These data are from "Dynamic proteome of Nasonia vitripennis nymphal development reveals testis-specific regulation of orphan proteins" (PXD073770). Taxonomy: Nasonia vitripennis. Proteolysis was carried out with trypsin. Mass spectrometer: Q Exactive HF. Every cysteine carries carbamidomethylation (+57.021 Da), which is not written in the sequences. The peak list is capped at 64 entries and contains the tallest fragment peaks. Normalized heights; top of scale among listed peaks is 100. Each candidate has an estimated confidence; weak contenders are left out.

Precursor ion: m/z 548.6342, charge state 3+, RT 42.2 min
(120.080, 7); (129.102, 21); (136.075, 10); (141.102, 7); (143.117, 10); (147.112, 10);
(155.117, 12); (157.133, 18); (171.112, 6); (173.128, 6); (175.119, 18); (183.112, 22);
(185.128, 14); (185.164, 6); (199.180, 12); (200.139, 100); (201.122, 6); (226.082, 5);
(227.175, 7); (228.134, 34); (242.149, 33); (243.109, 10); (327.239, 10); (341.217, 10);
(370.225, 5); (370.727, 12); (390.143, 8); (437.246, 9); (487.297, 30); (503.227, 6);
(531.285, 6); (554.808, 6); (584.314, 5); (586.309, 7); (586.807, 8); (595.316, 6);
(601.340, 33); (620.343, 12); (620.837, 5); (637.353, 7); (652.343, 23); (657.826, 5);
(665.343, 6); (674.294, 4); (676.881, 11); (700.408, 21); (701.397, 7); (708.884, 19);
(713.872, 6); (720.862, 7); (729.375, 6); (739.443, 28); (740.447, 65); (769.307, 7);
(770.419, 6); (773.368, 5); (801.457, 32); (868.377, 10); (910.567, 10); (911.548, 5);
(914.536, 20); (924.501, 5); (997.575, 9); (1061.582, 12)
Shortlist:
  NLINQM[Oxidation]LTVNPSKR	99%
Modifications: oxidation on M6 | Chemical formula: C69H122N22O22S | Error: -1.0 ppm | Share of listed intensity explained: 56% | Backbone bonds with an ion: 10 of 13 | Measured neutral mass: 1642.881 Da
Matched peaks:
  173.128 int TV-CO
  175.119 y(1)
  183.112 int TV-H2O
  199.180 int LI-CO
  200.139 a(2)
  201.122 int TV
  227.175 int LI
  228.134 b(2)
  243.109 int NQ
  341.217 b(3)
  390.143 int NQM[Oxidation]
  437.246 b(4)-H2O
  487.297 y(4)
  503.227 int INQM[Oxidation]
  584.314 y(5)-NH3
  586.309 y(10)-H2O^2+
  586.807 y(10)-NH3^2+
  595.316 y(10)^2+
  601.340 y(5)
  620.343 y(11)-CH4SO^2+
  652.343 y(11)^2+
  676.881 y(12)-CH4SO^2+
  700.408 y(6)
  708.884 y(12)^2+
  801.457 y(7)
  914.536 y(8)
  997.575 y(9)-CH4SO
  1061.582 y(9)